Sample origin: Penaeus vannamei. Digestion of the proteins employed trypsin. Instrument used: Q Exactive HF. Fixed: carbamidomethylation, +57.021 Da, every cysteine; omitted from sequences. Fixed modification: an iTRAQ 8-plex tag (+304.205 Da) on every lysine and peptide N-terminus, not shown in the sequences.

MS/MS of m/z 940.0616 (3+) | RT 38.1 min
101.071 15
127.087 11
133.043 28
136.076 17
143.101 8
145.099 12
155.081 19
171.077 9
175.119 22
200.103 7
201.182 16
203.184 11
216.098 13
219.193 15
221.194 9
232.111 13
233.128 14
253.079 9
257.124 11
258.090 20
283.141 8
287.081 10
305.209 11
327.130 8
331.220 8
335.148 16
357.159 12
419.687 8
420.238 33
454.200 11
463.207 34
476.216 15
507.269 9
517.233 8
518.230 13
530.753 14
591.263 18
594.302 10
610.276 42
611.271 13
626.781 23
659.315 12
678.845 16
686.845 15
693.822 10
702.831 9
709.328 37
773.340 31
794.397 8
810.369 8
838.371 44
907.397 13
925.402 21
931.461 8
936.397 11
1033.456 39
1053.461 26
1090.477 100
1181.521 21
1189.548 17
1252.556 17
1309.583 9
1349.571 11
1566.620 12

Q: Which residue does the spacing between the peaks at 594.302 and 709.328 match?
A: Subtraction gives 115.026, which matches the residue mass of aspartate (D) (115.027).

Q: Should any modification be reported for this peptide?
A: No, nothing to report.

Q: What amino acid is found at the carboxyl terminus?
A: Arginine, i.e. R.

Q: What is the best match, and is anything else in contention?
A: DSSDESQQAGCCVGPYYFQCR
Conf.: firm
Alternatives: -

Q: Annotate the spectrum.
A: 101.071 is Q immonium, 127.087 is int. GP-28, 133.043 is C(cam) immonium, 136.076 is Y immonium, 155.081 is int. GP, 175.119 is y(1), 200.103 is int. QA, 216.098 is int. SQ, 257.124 is int. QQ, 327.130 is int. YY, 335.148 is y(2), 420.238 is b(1), 463.207 is y(3), 507.269 is b(2), 517.233 is y(7)(2+), 594.302 is b(3), 610.276 is y(4), 709.328 is b(4), 773.340 is y(5), 838.371 is b(5), 907.397 is b(6)-18, 925.402 is b(6), 936.397 is y(6), 1033.456 is y(7), 1053.461 is b(7), 1090.477 is y(8), 1181.521 is b(8), 1189.548 is y(9), 1252.556 is b(9), 1309.583 is b(10), 1349.571 is y(10), 1566.620 is y(12)

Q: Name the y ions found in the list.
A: y1, y2, y3, y4, y5, y6, y7, y8, y9, y10 and y12.

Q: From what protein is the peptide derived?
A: Putative basement membrane-specific heparan sulfate proteoglycan core protein-like (C7M84_024879, A0A423TZT5), residues 549 to 569.

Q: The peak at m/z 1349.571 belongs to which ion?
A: Identity of m/z 1349.571: y(10) - the last 10 residues (CVGPYYFQCR), charge 1+.